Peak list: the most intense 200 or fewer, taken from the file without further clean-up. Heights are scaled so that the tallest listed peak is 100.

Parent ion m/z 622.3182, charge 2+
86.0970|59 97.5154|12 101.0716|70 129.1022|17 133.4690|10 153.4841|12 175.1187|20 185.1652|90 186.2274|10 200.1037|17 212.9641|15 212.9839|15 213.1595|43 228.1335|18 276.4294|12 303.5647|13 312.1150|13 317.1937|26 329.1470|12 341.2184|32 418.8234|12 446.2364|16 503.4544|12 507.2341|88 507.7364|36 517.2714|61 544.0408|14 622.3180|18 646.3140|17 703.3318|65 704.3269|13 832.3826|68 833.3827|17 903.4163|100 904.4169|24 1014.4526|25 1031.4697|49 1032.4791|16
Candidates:
1) IVQAEGEAEAAR | 99%
Modifications: none | Theoretical neutral mass: 1242.6204 Da | Precursor error: +1.1 ppm | Protein's organism: Bos taurus | Observed mass: 1242.622 Da | Order taken from the database: I1-V2
Labelled peaks: y9 903.4163, a2 185.1652, y10-18^2+ 507.2341, imm. Q 101.0716, y8 832.3826, y7 703.3318, y5 517.2714, imm. L/I 86.0970, y10 1031.4697, b2 213.1595, y10-18^2+ isotope 507.7364, b3 341.2184, y3 317.1937, y10-17 1014.4526, y9 isotope 904.4169, y1 175.1187, int(VQ) 228.1335, precursor^2+ 622.3180, y8 isotope 833.3827, y6 646.3140, int(QA) 200.1037, y4 446.2364, y10 isotope 1032.4791, int(QAE) 329.1470

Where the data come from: The sample was taken from Bos taurus. Digestion of the proteins employed trypsin. Data acquired on Q Exactive HF.